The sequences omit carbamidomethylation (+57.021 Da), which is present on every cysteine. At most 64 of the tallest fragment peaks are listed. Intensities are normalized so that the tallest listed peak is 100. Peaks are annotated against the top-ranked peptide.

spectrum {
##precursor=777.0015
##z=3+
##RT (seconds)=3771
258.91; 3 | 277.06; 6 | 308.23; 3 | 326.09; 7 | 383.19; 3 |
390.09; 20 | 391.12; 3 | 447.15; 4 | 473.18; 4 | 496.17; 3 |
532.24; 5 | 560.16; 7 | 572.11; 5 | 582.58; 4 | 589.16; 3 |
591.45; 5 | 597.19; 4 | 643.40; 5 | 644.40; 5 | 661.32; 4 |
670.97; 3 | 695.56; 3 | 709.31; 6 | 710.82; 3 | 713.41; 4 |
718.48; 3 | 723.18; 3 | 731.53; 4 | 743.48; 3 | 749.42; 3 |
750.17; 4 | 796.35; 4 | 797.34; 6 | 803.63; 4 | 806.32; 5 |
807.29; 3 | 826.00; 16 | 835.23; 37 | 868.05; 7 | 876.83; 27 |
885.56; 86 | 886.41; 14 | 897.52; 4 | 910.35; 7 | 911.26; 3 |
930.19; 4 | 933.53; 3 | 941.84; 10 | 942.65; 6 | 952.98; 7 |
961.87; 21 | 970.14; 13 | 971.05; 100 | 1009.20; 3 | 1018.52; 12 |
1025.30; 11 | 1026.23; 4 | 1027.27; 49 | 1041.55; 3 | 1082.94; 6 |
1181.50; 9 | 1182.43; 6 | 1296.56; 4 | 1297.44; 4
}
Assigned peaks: y(4) 473.18 | y(6) +HV 709.31 | y(7) +S 796.35 | y(8) +N 910.35 | y(9) +D 1025.30 | y(11) +GV 1181.50 | y(11)²⁺ 591.45 | y(12) +D 1296.56 | y(13)²⁺ +E 713.41 | y(15)²⁺ +GE 806.32 | y(16)²⁺ +G 835.23 | y(17)²⁺ +T 885.56 | y(18)²⁺ +I 941.84 | y(19)²⁺ +G 970.14 | y(20)²⁺ +I 1027.27 | b(2) +M[Oxidation]E 277.06 | b(3) +I 390.09 | b(4) +G 447.15 | b(5) +I 560.16 | b(6) +T 661.32 | y(16)-H2O²⁺ 826.00 | y(17)-NH3²⁺ or y(17)-H2O²⁺ 876.83 | y(19)-NH3²⁺ or y(19)-H2O²⁺ 961.87 | b(3) isotope 391.12 | y(8) isotope 911.26 | y(9) isotope 1026.23 | y(11) isotope 1182.43 | y(12) isotope 1297.44
Hits:
* M[Oxidation]EIGITGGEEDGVDNSHVSHTE	99%
Molecular formula: C93H145N27O41S
Error: +0.6 ppm
Intensity explained: 60%
Bond coverage: 14 of 21
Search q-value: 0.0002
Protein: Fructose-bisphosphate aldolase (fba1, P36580)
Location: 172-193
Organism: Schizosaccharomyces pombe
Precursor neutral mass: 2327.983 Da
Stretches of unproven order: M1-E2, G8-E9, G12-V13, H17-V18, S19-E22

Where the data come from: The material is from Schizosaccharomyces pombe OY26. Experimental condition: strain: oy26; material: whole cell lysate; extract: in-gel digest with GluC. The digest was prepared with Glu-C. These are CID spectra acquired on LTQ Orbitrap Elite. Fragment m/z values are accurate only to about 0.5.